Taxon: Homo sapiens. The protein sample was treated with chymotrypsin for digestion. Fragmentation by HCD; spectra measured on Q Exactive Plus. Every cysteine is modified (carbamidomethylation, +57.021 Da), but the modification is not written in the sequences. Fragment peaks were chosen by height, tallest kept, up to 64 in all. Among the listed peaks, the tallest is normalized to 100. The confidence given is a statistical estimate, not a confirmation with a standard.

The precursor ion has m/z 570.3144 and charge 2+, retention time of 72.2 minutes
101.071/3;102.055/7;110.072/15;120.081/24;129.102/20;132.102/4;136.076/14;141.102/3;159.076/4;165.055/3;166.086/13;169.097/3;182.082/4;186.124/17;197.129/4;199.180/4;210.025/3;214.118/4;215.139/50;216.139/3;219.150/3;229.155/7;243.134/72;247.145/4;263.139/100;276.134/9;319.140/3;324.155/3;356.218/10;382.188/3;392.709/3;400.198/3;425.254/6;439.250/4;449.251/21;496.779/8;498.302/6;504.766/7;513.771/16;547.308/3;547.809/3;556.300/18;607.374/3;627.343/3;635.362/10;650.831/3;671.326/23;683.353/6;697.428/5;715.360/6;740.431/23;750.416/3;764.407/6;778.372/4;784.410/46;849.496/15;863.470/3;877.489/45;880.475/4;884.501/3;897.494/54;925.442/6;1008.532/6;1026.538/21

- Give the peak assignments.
  166.086 = y1 +F, 263.139 = y2 +P, 400.198 = y3 +H, 556.300 = y4 +R, 671.326 = y5 +D, 784.410 = y6 +L, 392.709 = y6²⁺, 897.494 = y7 +I, 449.251 = y7²⁺, 1026.538 = y8 +E, 513.771 = y8²⁺, 243.134 = b2 +IE, 356.218 = b3 +I, 740.431 = b6 +LDR, 877.489 = b7 +H, 439.250 = b7²⁺, 382.188 = y3-H2O, 880.475 = y7-NH3, 1008.532 = y8-H2O, 504.766 = y8-H2O²⁺, 215.139 = a2, 849.496 = a7, 498.302 = internal ILDR, 102.055 = immonium E, 110.072 = immonium H, 120.081 = immonium F

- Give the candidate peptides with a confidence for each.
  IEILDRHPF
Assignment confidence: 0.99